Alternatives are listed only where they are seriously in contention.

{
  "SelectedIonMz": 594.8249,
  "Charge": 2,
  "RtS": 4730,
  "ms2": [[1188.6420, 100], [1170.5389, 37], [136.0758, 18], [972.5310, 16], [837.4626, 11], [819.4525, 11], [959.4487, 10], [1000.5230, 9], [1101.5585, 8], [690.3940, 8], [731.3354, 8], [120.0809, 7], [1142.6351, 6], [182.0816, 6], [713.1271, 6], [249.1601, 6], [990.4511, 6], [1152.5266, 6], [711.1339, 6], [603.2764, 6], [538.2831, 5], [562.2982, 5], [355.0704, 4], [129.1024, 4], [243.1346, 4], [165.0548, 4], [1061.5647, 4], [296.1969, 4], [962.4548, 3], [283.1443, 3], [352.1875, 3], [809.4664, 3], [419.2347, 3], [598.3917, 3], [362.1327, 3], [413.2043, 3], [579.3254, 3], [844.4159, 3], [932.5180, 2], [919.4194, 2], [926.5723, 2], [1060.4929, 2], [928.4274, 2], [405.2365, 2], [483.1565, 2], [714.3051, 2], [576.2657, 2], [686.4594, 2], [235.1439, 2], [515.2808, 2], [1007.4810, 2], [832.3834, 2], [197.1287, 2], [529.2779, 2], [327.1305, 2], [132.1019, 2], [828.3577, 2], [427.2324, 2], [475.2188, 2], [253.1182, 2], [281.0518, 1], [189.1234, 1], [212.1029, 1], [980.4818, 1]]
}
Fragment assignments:
120.0809	immonium F
132.1019	y1
136.0758	immonium Y
189.1234	y2
352.1875	y3
419.2347	b6 2+
529.2779	b8 2+
562.2982	b4
690.3940	b5
809.4664	a6
819.4525	b6-H2O
837.4626	b6
972.5310	a7
1000.5230	b7
1188.6420	parent
Possible peptides:
#1 RYLEKFYGL (confidence 99%)
Mods: none | Calculated mass: 1187.6339 Da | Precursor mass error: +1.1 ppm | Share of listed intensity explained: 50% | Cleavages seen: 5 of 8 | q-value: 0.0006 | Organism: Homo sapiens | Observed mass: 1187.635 Da | Order not shown by the fragments: R1-E4

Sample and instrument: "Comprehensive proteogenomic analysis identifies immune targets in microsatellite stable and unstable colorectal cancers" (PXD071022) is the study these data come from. In terms of species, the sample is from Homo sapiens. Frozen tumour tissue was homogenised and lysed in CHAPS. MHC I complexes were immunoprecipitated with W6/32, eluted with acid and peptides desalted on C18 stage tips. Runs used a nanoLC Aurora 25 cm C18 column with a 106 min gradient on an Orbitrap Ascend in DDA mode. Recorded for this sample: material: primary tumor tissue (large intestine); clinical group: colorectal adenocarcinoma; extract: HLA class I peptides (W6/32 immunoprecipitation). The peptides were not produced by a protease digestion step. The mass spectrometer was Orbitrap Ascend.